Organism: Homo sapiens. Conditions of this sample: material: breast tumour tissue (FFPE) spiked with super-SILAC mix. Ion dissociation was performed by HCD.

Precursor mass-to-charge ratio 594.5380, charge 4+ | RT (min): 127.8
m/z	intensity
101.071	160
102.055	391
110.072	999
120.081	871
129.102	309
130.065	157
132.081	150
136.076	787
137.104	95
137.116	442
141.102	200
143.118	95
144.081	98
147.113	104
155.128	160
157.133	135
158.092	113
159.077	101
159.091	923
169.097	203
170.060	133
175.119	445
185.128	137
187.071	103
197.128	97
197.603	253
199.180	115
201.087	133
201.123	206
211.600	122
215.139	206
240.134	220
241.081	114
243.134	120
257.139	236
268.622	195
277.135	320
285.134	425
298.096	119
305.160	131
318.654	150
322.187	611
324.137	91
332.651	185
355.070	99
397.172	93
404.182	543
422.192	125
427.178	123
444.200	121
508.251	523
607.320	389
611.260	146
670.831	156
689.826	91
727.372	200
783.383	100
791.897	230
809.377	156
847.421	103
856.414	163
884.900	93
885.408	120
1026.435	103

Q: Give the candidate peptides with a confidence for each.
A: HFHNQEELLRFDSDVGEFR
Posterior probability: 99%

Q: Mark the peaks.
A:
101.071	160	immonium Q
102.055	391	immonium E
110.072	999	immonium H
120.081	871	immonium F
129.102	309	none
130.065	157	none
132.081	150	none
136.076	787	none
137.104	95	none
137.116	442	none
141.102	200	none
143.118	95	none
144.081	98	none
147.113	104	none
155.128	160	none
157.133	135	none
158.092	113	y1-NH3
159.077	101	int GE-CO
159.091	923	none
169.097	203	none
170.060	133	none
175.119	445	y1
185.128	137	none
187.071	103	int GE
197.128	97	none
197.603	253	none
199.180	115	none
201.087	133	none
201.123	206	none
211.600	122	b3^2
215.139	206	int EL-CO
240.134	220	none
241.081	114	none
243.134	120	int EL
257.139	236	a2
268.622	195	b4^2
277.135	320	none
285.134	425	b2
298.096	119	none
305.160	131	y2-NH3
318.654	150	none
322.187	611	y2
324.137	91	b5-NH3^2
332.651	185	b5^2
355.070	99	none
397.172	93	b6^2
404.182	543	b3-H2O
422.192	125	b3
427.178	123	none
444.200	121	none
508.251	523	y4
607.320	389	y5
611.260	146	none
670.831	156	y11^2
689.826	91	none
727.372	200	y12^2
783.383	100	y13-NH3^2
791.897	230	y13^2
809.377	156	y7
847.421	103	none
856.414	163	y14^2
884.900	93	b14^2
885.408	120	b14^2 13C
1026.435	103	none

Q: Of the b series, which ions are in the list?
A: b2, b3, b4, b5, b6 and b14.

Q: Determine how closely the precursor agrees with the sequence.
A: Compared with the calculated m/z (594.5345), the error amounts to +5.8 ppm.

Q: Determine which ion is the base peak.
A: The ion immonium H gives the peak at m/z 110.072; it corresponds to the immonium ion of histidine.